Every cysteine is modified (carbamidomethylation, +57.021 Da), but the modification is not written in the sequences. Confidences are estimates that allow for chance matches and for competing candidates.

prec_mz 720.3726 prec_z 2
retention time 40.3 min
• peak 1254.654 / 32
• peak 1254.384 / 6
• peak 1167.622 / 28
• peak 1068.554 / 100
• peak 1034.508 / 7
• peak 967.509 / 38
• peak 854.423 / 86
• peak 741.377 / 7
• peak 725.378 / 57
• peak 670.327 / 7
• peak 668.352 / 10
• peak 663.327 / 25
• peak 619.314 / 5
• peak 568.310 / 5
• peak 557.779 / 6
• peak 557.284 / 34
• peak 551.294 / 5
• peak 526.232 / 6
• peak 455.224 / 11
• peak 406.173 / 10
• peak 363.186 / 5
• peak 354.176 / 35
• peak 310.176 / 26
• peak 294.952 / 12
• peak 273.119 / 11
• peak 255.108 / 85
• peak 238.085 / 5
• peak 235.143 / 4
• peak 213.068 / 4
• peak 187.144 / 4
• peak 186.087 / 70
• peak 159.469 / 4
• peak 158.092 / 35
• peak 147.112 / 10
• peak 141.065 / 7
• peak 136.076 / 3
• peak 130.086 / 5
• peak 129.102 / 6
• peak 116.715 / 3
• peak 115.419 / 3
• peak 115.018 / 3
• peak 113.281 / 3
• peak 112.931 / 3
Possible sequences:
  NASVTIEGTSAVYK - 0.99
Chemical formula: C62H102N16O23; Theoretical neutral mass: 1438.7304 Da; Share of listed intensity explained: 78%; Protein: Mediator of RNA polymerase II transcription subunit 1 (MED1, Q15648); Protein positions: 254-267; Protein's organism: Homo sapiens; Measured neutral mass: 1438.731 Da; Stretches of unproven order: N1-A2, G8-V12
Fragment matches: 1068.554 [y10], 854.423 [y8], 255.108 [b3-H2O], 186.087 [b2], 725.378 [y7], 967.509 [y9], 158.092 [a2], 354.176 [b4-H2O], 1254.654 [y12], 1167.622 [y11], 310.176 [y2], 273.119 [b3], 455.224 [b5-H2O], 147.112 [y1], 129.102 [y1-H2O], 568.310 [b6-H2O], 619.314 [y12-NH3^2], 130.086 [y1-NH3], 136.076 [imm(Y)]

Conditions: Organism of origin: Homo sapiens. The spectra were recorded with HCD fragmentation.